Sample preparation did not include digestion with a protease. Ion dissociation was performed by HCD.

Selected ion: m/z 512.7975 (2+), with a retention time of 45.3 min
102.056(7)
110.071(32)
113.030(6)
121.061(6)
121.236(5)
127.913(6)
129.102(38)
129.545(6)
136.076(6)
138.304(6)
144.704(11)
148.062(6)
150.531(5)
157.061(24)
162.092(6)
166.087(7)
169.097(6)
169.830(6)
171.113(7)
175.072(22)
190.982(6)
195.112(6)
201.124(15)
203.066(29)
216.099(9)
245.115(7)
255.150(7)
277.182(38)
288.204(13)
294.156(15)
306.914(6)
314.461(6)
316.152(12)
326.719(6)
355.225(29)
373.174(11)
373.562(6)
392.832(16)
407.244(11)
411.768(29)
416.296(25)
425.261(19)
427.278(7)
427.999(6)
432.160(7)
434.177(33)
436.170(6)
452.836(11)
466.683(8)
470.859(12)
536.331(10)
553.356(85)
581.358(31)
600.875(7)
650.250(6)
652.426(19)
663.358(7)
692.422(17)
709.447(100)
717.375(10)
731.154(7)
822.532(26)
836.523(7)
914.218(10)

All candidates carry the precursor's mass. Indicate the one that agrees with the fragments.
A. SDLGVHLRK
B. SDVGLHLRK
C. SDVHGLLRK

A (SDLGVHLRK). The counts of b and y ions that match are 12 for A, 6 for B and 4 for C.

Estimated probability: 0.99
Assignments:
y3 +LRK: 416.30
y4 +H: 553.36
y4++: 277.18
y5 +V: 652.43
y5++: 326.72
y6 +G: 709.45
y6++: 355.23
y7 +L: 822.53
y7++: 411.77
b2 +SD: 203.07
b3 +L: 316.15
b4 +G: 373.17
y1-H2O: 129.10
y4-NH3: 536.33
y6-NH3: 692.42
a2: 175.07
int(LG): 171.11
int(GVH): 294.16
imm. H: 110.07